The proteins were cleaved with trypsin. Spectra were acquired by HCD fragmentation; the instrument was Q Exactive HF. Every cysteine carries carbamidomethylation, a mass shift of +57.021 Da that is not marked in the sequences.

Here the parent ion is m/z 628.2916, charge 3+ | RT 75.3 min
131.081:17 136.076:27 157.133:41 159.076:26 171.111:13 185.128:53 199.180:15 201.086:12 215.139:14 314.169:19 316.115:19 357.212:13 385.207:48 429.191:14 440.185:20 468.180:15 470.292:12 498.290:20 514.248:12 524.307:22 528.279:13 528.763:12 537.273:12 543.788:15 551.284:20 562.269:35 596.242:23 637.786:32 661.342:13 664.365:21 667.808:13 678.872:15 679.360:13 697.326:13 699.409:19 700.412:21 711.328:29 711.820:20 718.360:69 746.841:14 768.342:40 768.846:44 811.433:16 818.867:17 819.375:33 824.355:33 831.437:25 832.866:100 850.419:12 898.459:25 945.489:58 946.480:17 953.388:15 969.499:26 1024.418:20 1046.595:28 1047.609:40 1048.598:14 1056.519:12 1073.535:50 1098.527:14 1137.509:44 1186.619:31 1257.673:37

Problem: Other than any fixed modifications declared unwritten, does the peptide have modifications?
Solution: Nope.

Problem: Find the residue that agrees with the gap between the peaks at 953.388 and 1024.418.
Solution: Observed 71.030, residue mass 71.037, matched to alanine (A).

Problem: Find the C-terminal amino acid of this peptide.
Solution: Serine, symbol S.

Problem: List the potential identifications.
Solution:
* GDSAHQIDEALHFNELS: 99%

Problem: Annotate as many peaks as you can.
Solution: b15++ = 832.866 | b14++ 13C = 768.846 | b11+ = 1137.509 | b14++ = 768.342 | b8+ = 824.355 | b12++ = 637.786 | b13++ = 711.328 | b6+ = 596.242 | b10+ = 1024.418 | a5+ = 440.185 | int(EAL) = 314.169 | int(DEA) = 316.115 | b9+ = 953.388 | b5+ = 468.180